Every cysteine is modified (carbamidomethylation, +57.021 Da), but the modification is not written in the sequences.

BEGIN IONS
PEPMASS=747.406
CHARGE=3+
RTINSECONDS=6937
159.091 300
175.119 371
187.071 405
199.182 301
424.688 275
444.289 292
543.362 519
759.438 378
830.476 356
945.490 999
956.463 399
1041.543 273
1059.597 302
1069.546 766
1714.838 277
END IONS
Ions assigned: 159.091 (immonium W), 175.119 (y1), 187.071 (GE internal), 444.289 (y4), 543.362 (y5), 759.438 (y7), 830.476 (y8), 956.463 (b8), 1041.543 (a9), 1069.546 (b9)
Assignment: AGEVQREWLIIDATDVVLGR (90%)
Modified residues: none; Bond coverage: 7 of 19

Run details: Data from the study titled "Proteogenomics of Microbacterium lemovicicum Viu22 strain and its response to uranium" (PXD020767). Source species: Microbacterium sp. LEw-1055. Enzyme: trypsin. The peptides were measured on Q Exactive HF.